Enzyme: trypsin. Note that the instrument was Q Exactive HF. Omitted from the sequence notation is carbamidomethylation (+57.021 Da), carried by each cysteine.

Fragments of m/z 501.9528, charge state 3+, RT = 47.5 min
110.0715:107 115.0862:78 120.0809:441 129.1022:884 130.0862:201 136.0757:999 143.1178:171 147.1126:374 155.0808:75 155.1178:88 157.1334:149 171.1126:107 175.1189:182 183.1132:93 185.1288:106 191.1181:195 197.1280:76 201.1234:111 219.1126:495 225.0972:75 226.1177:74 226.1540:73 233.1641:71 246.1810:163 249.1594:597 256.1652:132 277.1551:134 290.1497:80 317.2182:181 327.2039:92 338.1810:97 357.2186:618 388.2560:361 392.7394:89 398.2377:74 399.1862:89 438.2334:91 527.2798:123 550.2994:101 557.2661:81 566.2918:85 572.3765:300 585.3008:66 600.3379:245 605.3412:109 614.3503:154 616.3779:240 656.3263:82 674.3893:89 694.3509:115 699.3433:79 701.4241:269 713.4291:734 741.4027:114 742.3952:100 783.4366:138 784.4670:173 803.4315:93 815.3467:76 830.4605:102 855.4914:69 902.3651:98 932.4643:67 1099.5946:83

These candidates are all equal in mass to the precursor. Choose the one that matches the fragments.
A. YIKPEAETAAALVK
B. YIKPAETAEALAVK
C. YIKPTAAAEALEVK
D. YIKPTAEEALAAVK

(D)

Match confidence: very high
Assigned peaks: 147.1126 [y1+ +K] | 246.1810 [y2+ +V] | 317.2182 [y3+ +A] | 388.2560 [y4+ +A] | 572.3765 [y6+ +AL] | 701.4241 [y7+ +E] | 830.4605 [y8+ +E] | 1099.5946 [y11+ +PTA] | 550.2994 [y11++] | 614.3503 [y12++ +K] | 277.1551 [b2+ +YI] | 674.3893 [b6+] | 803.4315 [b7+ +E] | 932.4643 [b8+ +E] | 129.1022 [y1-H2O+] | 130.0862 [y1-NH3+] | 605.3412 [y12-H2O++] | 249.1594 [a2+] | 256.1652 [int ALA] | 327.2039 [int KPT] | 398.2377 [int KPTA] | 399.1862 [int PTAE] | 136.0757 [immonium Y]